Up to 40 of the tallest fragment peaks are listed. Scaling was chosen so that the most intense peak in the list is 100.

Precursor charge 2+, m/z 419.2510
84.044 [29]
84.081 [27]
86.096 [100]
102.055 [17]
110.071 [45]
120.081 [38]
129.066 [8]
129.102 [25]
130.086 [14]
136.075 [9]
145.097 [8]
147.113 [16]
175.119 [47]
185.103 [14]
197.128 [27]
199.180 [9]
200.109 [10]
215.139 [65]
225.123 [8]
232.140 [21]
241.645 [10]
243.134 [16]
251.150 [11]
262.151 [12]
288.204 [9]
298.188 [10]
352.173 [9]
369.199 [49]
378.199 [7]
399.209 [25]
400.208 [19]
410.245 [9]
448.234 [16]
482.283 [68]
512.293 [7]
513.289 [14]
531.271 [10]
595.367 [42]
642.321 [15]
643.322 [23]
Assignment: ELILHGR, probability 99%
Theoretical neutral mass: 836.4868 Da | Precursor mass error: +0.7 ppm | Explained intensity: 60% | Backbone bonds with an ion: 5 of 6 | Source protein: AMP-activated protein kinase glycogen-binding domain-containing protein (KIW84_062022, A0A9D4W5Z8) | Protein positions: 121-127 | Organism: Pisum sativum | Measured neutral mass: 836.487 Da
Annotated peaks:
m/z 84.044: imm. E-H2O
m/z 86.096: imm. L/I
m/z 102.055: a1
m/z 110.071: imm. H
m/z 175.119: y1
m/z 215.139: a2
m/z 225.123: b2-H2O
m/z 232.140: y2
m/z 241.645: y4^2+
m/z 243.134: b2
m/z 251.150: int. LH
m/z 298.188: y5^2+
m/z 352.173: y3-NH3
m/z 369.199: y3
m/z 410.245: precursor-H2O^2+
m/z 482.283: y4
m/z 595.367: y5

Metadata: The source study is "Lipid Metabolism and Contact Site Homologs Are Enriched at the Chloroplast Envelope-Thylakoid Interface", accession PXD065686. Sample species: Lathyrus oleraceus. Sample conditions: material: chloroplast membrane fraction; extract: sucrose gradient membrane fraction, in-gel tryptic digest. Proteins were proteolysed with trypsin. The mass spectrometer used for acquisition was Orbitrap Eclipse.